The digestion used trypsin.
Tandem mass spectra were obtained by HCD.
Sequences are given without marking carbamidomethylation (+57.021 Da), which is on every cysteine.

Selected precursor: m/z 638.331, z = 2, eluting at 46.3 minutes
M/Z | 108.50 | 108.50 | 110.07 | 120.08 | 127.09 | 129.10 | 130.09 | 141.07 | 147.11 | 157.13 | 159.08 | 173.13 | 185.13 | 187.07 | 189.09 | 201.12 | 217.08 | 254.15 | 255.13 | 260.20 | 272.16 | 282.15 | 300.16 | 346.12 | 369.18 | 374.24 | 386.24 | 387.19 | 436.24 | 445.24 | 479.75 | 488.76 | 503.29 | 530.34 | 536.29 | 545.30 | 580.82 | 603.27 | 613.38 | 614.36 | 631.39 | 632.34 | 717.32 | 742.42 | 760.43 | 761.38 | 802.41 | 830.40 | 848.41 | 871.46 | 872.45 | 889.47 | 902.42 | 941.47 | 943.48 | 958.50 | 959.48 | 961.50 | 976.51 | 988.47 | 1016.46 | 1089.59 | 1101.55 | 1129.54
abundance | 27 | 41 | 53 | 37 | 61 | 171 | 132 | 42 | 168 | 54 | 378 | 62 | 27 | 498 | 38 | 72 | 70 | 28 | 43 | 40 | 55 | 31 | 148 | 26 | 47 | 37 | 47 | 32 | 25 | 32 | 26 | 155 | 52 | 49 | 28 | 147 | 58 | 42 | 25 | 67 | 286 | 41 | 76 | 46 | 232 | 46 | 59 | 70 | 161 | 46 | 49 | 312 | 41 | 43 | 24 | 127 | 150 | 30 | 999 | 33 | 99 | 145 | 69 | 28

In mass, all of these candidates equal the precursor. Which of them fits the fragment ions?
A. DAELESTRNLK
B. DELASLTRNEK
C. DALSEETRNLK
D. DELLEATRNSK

C
Series b and y, matched ions: 12 for A, 4 for B, 19 for C and 3 for D.

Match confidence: almost certain, 99%
Peak annotations:
y1+ 147.11
y2+ 260.20
y3+ 374.24
y4+ 530.34
y5+ 631.39
y6+ 760.43
y7+ 889.47
y7++ 445.24
y8+ 976.51
y8++ 488.76
y9+ 1089.59
y9++ 545.30
y10++ 580.82
b2+ 187.07
b3+ 300.16
b4+ 387.19
b8+ 902.42
b9+ 1016.46
b10+ 1129.54
y1-H2O+ 129.10
y1-NH3+ 130.09
y5-H2O+ 613.38
y5-NH3+ 614.36
y6-H2O+ 742.42
y7-H2O+ 871.46
y7-NH3+ 872.45
y7-H2O++ 436.24
y8-H2O+ 958.50
y8-NH3+ 959.48
y8-H2O++ 479.75
y9-H2O++ 536.29
b3-H2O+ 282.15
b4-H2O+ 369.18
a2+ 159.08
a3+ 272.16
a9+ 988.47
a10+ 1101.55
AL-CO internal 157.13
LS-CO internal 173.13
AL internal 185.13
SE-CO internal 189.09
LS internal 201.12
SE internal 217.08
SEE internal 346.12